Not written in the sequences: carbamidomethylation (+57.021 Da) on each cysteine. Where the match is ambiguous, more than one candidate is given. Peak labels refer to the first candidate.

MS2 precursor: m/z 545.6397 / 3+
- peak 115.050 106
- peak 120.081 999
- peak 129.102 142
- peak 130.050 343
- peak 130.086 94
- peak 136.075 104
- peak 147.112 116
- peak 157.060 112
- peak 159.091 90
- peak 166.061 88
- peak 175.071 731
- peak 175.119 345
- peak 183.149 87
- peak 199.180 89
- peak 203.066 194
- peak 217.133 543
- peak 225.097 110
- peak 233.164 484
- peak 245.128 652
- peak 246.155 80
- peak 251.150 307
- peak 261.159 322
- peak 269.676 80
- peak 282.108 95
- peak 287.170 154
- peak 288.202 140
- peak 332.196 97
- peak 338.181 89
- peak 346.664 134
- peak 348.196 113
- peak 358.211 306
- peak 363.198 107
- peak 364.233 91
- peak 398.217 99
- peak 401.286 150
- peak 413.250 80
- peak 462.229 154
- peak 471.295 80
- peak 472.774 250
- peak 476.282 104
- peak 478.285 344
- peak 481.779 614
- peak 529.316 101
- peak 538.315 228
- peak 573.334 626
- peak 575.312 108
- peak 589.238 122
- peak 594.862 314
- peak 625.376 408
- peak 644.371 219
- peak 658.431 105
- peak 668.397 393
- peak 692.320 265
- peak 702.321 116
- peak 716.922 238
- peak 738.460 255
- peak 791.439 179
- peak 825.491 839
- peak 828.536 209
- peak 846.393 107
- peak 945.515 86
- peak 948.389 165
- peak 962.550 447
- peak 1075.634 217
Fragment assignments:
175.119 y1 +R
288.202 y2 +I
401.286 y3 +L
269.676 y4 2+ +H
625.376 y5 +S
738.460 y6 +I
825.491 y7 +S
413.250 y7 2+
962.550 y8 +H
481.779 y8 2+
1075.634 y9 +L
538.315 y9 2+
594.862 y10 2+ +I
668.397 y11 2+ +F
716.922 y12 2+ +P
478.285 y12 3+
203.066 b2 +DS
945.515 y8-NH3
472.774 y8-H2O 2+
529.316 y9-H2O 2+
282.108 b3-H2O
175.071 a2
217.133 internal PF-CO
225.097 internal HS
233.164 internal FI-CO
245.128 internal PF
251.150 internal LH
261.159 internal FI
338.181 internal LHS
358.211 internal PFI
364.233 internal ILH
471.295 internal PFIL
120.081 F immonium
Proposed peptide: DSPFILHSISHLIR
Conf.: high
Intensity explained: 69%; Bond coverage: 12 of 13; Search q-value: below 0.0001; Protein: Protein FAM111A-like (LOC115589220, A0A671UJ99); Position in protein: 464-477

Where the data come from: Source species: Sparus aurata. Conditions of this sample: material: skin mucus; treatment: hypoxia. Protein digestion was performed with trypsin. The measurements were made on Q Exactive.